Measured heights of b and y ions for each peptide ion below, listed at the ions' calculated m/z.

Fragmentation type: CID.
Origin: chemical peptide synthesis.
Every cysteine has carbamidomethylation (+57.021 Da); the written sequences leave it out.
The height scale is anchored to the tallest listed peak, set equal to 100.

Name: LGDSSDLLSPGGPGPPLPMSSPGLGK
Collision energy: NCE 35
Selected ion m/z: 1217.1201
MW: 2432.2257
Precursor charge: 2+
m/z (Th)	int	label
1545.809	100.0	y17
873.450	42.0	y9
1632.841	34.0	y18
1334.714	23.0	y14
1180.639	18.0	y12
1560.790	18.0	b17
888.431	12.0	b9
471.293	11.0	y5
1391.735	8.0	y15
1448.757	8.0	y16
801.399	7.0	b8
1099.527	7.0	b12
773.408	6.0	y17(2+)
645.357	5.0	y7
1745.925	5.0	y19
558.325	4.0	y6
688.315	4.0	b7
1083.587	4.0	y11
1253.601	4.0	b14
1962.948	4.0	b21
1074.554	3.0	y23(2+)
1237.661	3.0	y13
575.231	2.0	b6
816.924	2.0	y18(2+)
987.522	2.0	y21(2+)
1042.505	2.0	b11
1788.884	2.0	b19
1859.010	2.0	y20
1875.916	2.0	b20
776.397	1.0	y8
986.534	1.0	y10
$$$$

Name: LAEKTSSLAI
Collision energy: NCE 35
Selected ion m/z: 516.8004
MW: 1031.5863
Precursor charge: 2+
m/z (Th)	int	label
451.253	100.0	b9(2+)
460.258	87.0	y9(2+)
901.499	78.0	b9
442.266	77.0	b4
830.462	68.0	b8
848.472	63.0	y8
403.255	36.0	y4
203.139	28.0	y2
185.128	24.0	b2
415.735	18.0	b8(2+)
719.430	17.0	y7
630.346	16.0	b6
717.378	13.0	b7
314.171	12.0	b3
919.509	12.0	y9
591.335	10.0	y6
424.740	9.0	y8(2+)
490.287	9.0	y5
543.314	9.0	b5
359.193	7.0	b7(2+)
316.223	6.0	y3
272.160	5.0	b5(2+)
315.676	3.0	b6(2+)
360.219	2.0	y7(2+)
$$$$

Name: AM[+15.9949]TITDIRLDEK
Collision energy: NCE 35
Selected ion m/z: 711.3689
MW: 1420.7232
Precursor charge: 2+
m/z (Th)	int	label
1146.582	100.0	b10
773.452	70.0	y6
989.526	59.0	y8
602.333	34.0	y10(2+)
276.155	30.0	y2
1203.658	28.0	y10
660.367	21.0	y5
888.479	20.0	y7
1102.610	18.0	y9
1275.625	18.0	b11
649.286	13.0	b6
675.850	12.0	y11(2+)
320.127	8.0	b3
918.471	8.0	b8
387.229	6.0	y6(2+)
504.266	6.0	y4
551.809	6.0	y9(2+)
638.316	5.0	b11(2+)
1031.555	5.0	b9
219.080	4.0	b2
433.212	4.0	b4
516.281	4.0	b9(2+)
391.182	3.0	y3
495.267	2.0	y8(2+)
534.259	2.0	b5
573.795	2.0	b10(2+)
762.370	2.0	b7
$$$$

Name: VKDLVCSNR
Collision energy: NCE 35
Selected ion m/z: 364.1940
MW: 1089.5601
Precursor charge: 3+
m/z (Th)	int	label
536.225	100.0	y4
268.616	77.6	y4(2+)
376.194	64.5	y3
278.179	48.7	b5(2+)
496.253	43.4	y8(2+)
555.350	27.6	b5
358.194	19.7	b6(2+)
456.282	14.5	b4
318.150	10.5	y5(2+)
432.206	10.5	y7(2+)
289.162	6.6	y2
228.171	3.9	b2
228.644	3.9	b4(2+)
175.119	2.6	y1
401.710	2.6	b7(2+)
188.601	1.3	y3(2+)
343.198	1.3	b3
458.731	1.3	b8(2+)
$$$$

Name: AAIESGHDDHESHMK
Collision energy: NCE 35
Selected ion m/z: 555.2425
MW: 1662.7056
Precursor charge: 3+
m/z (Th)	int	label
761.323	100.0	y13(2+)
704.781	92.6	y12(2+)
640.260	70.5	y11(2+)
596.744	20.0	y10(2+)
502.244	18.9	y4
631.287	13.7	y5
385.208	11.6	b4
442.190	9.5	y7(2+)
693.787	9.5	b13(2+)
759.307	9.5	b14(2+)
768.346	9.5	y6
781.348	7.4	b8
796.842	7.4	y14(2+)
256.166	6.3	b3
517.220	3.2	b10(2+)
568.233	3.2	y9(2+)
896.374	3.2	b9
472.240	2.1	b5
581.742	2.1	b11(2+)
625.258	2.1	b12(2+)
278.153	1.1	y2
499.703	1.1	y8(2+)
529.262	1.1	b6
998.400	1.1	y8
$$$$

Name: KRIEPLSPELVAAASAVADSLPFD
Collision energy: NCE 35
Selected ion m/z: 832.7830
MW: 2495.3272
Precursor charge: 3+
m/z (Th)	int	label
1060.092	100.0	b21(2+)
378.166	19.0	y3
631.877	16.0	b11(2+)
738.433	9.0	b14(2+)
702.914	8.0	b13(2+)
867.001	6.0	b17(2+)
781.949	5.0	b15(2+)
817.467	4.0	b16(2+)
824.499	4.0	b7
1003.549	4.0	b20(2+)
1050.594	4.0	b9
902.520	3.0	b18(2+)
1234.595	3.0	y13
412.753	2.0	b7(2+)
693.309	2.0	y6
737.467	2.0	b6
764.346	2.0	y7
1021.484	2.0	y10
1092.521	2.0	y11
281.113	1.0	y2
491.250	1.0	y4
525.801	1.0	b9(2+)
1108.618	1.0	b22(2+)
1163.678	1.0	b10
$$$$

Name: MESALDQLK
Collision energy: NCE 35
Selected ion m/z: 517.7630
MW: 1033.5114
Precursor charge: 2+
m/z (Th)	int	label
774.436	100.0	y7
775.329	67.0	b7
261.090	60.0	b2
616.366	29.0	y5
503.282	27.0	y4
903.478	21.0	y8
687.404	20.0	y6
348.122	10.0	b3
388.255	10.0	y3
532.244	6.0	b5
419.159	5.0	b4
647.271	5.0	b6
888.413	5.0	b8
260.197	2.0	y2
452.243	2.0	y8(2+)
$$$$

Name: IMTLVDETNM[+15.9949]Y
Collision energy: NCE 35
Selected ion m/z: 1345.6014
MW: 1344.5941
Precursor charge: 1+
m/z (Th)	int	label
1164.527	100.0	b10
788.277	26.0	y6
1017.492	23.0	b9
1101.477	19.0	y9
802.401	15.0	b7
903.449	14.0	b8
1000.429	14.0	y8
887.345	13.0	y7
673.359	11.0	b6
544.207	7.0	y4
558.332	6.0	b5
443.159	4.0	y3
459.264	2.0	b4
$$$$

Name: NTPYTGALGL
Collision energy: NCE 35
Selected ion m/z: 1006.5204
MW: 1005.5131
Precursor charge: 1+
m/z (Th)	int	label
791.430	100.0	y8
818.404	39.0	b8
875.426	14.0	b9
705.320	10.0	b7
531.314	8.0	y6
892.477	6.0	y9
577.262	2.0	b5
$$$$

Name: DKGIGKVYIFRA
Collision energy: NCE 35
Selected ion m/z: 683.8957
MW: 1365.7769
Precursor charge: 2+
m/z (Th)	int	label
626.382	100.0	y11(2+)
953.557	71.0	y8
562.335	48.0	y10(2+)
669.372	41.0	y5
768.440	39.0	y6
639.372	35.0	b11(2+)
1123.662	22.0	y10
896.535	12.0	y7
506.309	11.0	y4
599.351	11.0	b6
1066.641	11.0	y9
414.235	8.0	b4
393.224	7.0	y3
974.567	6.0	b9
533.824	5.0	y9(2+)
698.420	5.0	b7
471.256	4.0	b5
561.321	4.0	b10(2+)
861.483	4.0	b8
244.129	3.0	b2
301.151	3.0	b3
477.282	3.0	y8(2+)
384.724	2.0	y6(2+)
448.771	2.0	y7(2+)
1121.635	2.0	b10
246.156	1.0	y2
$$$$

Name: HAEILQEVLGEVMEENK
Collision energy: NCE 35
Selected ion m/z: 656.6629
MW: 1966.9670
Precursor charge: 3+
m/z (Th)	int	label
517.287	100.0	b9(2+)
460.745	61.5	b8(2+)
935.414	61.5	y8
610.320	60.4	b11(2+)
725.374	56.1	b13(2+)
920.484	56.1	b8
638.808	52.7	y11(2+)
789.895	49.4	b14(2+)
519.241	46.1	y4
650.281	43.9	y5
545.798	41.7	b10(2+)
911.438	35.2	b16(2+)
821.415	31.9	b7
411.211	30.8	b7(2+)
854.417	30.8	b15(2+)
878.392	17.6	y7
1033.568	16.5	b9
1048.498	15.4	y9
390.198	14.3	y3
749.350	14.3	y6
574.287	13.2	y10(2+)
282.661	12.1	b5(2+)
564.314	12.1	b5
524.753	11.0	y9(2+)
261.156	9.9	y2
692.373	8.8	b6
1219.632	7.7	b11
468.211	6.6	y8(2+)
702.837	6.6	y12(2+)
451.230	5.5	b4
880.443	5.5	y15(2+)
226.119	4.4	b4(2+)
375.179	4.4	y6(2+)
439.700	4.4	y7(2+)
659.854	4.4	b12(2+)
759.379	3.3	y13(2+)
1318.700	3.3	b12
325.644	2.2	y5(2+)
346.690	2.2	b6(2+)
815.921	2.2	y14(2+)
915.961	2.2	y16(2+)
1090.589	2.2	b10
338.146	1.1	b3
$$$$

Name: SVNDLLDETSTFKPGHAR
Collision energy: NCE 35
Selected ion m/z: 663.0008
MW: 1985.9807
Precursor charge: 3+
m/z (Th)	int	label
900.947	100.0	y16(2+)
729.870	38.0	y13(2+)
673.328	21.0	y12(2+)
843.926	13.0	y15(2+)
786.412	12.0	y14(2+)
500.770	4.0	y9(2+)
537.289	4.0	y5
615.815	4.0	y11(2+)
529.262	3.0	b5
551.294	3.0	y10(2+)
416.178	2.0	b4
457.254	2.0	y8(2+)
642.346	2.0	b6
$$$$

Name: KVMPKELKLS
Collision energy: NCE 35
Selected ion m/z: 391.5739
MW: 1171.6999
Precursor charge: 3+
m/z (Th)	int	label
522.810	100.0	y9(2+)
473.276	36.8	y8(2+)
407.755	31.6	y7(2+)
589.356	31.6	y5
460.313	26.3	y4
357.204	21.1	b6(2+)
359.211	21.1	b3
477.794	21.1	b8(2+)
347.229	15.8	y3
456.264	15.8	b4
534.336	15.8	b9(2+)
219.134	10.5	y2
228.171	10.5	b2
292.683	10.5	b5(2+)
295.181	10.5	y5(2+)
584.359	10.5	b5
814.503	5.3	y7
$$$$